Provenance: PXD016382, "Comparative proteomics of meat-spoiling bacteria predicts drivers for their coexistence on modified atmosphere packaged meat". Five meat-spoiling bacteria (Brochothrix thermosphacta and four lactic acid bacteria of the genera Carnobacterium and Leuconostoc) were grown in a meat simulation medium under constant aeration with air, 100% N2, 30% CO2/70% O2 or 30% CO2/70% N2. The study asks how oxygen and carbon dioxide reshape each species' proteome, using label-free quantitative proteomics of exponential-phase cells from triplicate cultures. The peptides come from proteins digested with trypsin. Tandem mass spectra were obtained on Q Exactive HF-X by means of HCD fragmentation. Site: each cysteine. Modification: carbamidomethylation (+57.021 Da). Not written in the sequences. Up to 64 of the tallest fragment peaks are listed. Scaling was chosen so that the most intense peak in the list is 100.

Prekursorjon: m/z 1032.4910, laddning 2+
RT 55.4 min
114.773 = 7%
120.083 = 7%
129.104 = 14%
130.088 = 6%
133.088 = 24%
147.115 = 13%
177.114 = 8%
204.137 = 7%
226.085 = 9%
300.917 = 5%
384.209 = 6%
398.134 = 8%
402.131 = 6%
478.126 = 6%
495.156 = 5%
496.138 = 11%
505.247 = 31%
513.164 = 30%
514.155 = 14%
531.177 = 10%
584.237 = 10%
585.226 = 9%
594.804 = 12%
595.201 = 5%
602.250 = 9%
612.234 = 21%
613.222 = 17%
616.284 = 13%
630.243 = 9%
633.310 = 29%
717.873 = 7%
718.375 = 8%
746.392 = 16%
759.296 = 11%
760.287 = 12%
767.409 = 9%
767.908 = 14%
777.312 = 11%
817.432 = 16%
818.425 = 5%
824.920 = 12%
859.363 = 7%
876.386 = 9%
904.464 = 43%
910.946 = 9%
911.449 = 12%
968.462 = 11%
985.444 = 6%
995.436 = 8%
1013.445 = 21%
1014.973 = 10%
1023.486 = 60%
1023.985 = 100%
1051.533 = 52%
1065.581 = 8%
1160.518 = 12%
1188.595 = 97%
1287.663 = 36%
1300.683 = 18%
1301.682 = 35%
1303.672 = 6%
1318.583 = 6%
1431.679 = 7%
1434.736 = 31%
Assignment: ENGDDVFVHFSAIQGD(-h2o)GFK
Certainty: very likely
Modified residues: dehydration on D16; Calculated monoisotopic mass: 2062.9385 Da; Matched intensity: 82%; Cleavages seen: 13 of 18; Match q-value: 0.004; Protein match: Cold-shock protein (RAK27_16310, A0AAW9K9G6); Residues: 21-39; Taxon: Carnobacterium maltaromaticum; Observed mass: 2062.967 Da; Residues whose order the peaks leave open: E1-N2, G3-D4, G15-F18
What each peak is:
mz,ion
147.12,y1+
505.25,y5+
633.31,y6+
746.39,y7+
817.43,y8+
904.46,y9+
1051.53,y10+
1188.60,y11+
594.80,y11++
1287.66,y12+
1434.74,y13+
717.87,y13++
767.41,y14++
824.92,y15++
910.95,y17++
531.18,b5+
630.24,b6+
777.31,b7+
876.39,b8+
1013.45,b9+
1160.52,b10+
1318.58,b12+
1431.68,b13+
129.10,y1-H2O+
130.09,y1-NH3+
616.28,y6-NH3+
226.09,b2-H2O+
398.13,b4-H2O+
513.16,b5-H2O+
514.16,b5-NH3+
612.23,b6-H2O+
613.22,b6-NH3+
759.30,b7-H2O+
760.29,b7-NH3+
859.36,b8-NH3+
995.44,b9-H2O+
602.25,a6+
985.44,a9+
1023.49,precursor-H2O++
1023.99,precursor-NH3++
384.21,int FVH
402.13,int NGDD
120.08,imm. F
718.38,y13++ isotope
767.91,y14++ isotope
911.45,y17++ isotope